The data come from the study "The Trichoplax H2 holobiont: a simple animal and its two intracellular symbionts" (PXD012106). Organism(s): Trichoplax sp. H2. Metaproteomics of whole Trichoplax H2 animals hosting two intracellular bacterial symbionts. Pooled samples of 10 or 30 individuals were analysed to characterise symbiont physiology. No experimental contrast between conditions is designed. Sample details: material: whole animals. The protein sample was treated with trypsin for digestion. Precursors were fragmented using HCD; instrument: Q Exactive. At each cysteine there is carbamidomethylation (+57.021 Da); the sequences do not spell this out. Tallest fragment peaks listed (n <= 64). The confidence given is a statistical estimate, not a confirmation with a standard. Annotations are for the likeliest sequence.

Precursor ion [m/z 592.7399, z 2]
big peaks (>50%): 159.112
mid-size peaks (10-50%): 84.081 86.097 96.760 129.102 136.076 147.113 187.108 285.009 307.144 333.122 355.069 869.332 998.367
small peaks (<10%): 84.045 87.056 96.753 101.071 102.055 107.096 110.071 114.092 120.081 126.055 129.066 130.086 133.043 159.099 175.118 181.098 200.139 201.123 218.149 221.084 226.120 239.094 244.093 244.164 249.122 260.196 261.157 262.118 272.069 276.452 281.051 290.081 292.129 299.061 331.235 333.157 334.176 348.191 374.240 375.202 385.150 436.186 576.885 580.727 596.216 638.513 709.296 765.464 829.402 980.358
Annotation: [(147.113, "y1 +K"), (307.144, "y2 +C"), (436.186, "y3 +E"), (596.216, "y4 +C"), (709.296, "y5 +L"), (869.332, "y6 +C"), (998.367, "y7 +E"), (187.108, "b2 +SV"), (129.102, "y1-H2O"), (130.086, "y1-NH3"), (980.358, "y7-H2O"), (159.112, "a2"), (272.069, "internal-EC-H2O"), (290.081, "internal-EC"), (84.045, "E-H2O immonium"), (84.081, "K-NH3 immonium"), (86.097, "L/I immonium"), (102.055, "E immonium"), (133.043, "C(cam) immonium")]
Hits:
1) SVECLCECK (99%)
Mods: only the fixed ones
Precursor error: -1.6 ppm
Bond coverage: 7 of 8
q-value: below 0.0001
From protein: Ribosome biogenesis protein WDR12 homolog (TRIADDRAFT_55049, B3RQN1)
Location: 188-196